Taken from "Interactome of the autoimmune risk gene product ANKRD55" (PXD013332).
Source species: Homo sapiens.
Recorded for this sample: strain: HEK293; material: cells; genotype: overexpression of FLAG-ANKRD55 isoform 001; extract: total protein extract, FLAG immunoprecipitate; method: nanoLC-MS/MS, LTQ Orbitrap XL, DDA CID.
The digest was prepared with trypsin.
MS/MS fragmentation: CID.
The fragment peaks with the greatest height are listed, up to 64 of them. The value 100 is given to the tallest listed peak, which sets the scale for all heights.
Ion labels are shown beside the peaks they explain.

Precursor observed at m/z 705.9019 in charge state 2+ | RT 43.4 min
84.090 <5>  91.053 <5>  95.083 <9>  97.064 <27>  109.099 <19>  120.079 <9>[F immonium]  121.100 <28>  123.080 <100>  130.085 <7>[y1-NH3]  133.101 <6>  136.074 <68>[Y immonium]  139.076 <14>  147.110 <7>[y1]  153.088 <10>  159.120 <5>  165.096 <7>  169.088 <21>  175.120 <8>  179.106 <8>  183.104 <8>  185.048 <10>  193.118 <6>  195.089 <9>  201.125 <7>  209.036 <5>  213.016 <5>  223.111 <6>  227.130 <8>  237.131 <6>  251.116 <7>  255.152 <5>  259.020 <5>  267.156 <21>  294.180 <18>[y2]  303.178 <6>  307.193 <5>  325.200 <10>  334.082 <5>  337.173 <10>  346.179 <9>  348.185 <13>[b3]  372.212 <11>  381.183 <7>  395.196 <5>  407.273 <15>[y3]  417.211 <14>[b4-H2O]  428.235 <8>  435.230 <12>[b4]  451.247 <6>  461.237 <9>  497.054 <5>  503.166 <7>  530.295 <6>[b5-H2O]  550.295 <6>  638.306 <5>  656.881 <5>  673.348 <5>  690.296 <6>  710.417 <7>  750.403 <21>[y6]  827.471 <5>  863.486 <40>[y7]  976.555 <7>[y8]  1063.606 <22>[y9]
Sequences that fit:
  ALYSILDEVIFK	0.99
Mods: none
Elemental formula: C68H107N13O19
Bond coverage: 7 of 11
Species: Homo sapiens
Measured neutral mass: 1409.789 Da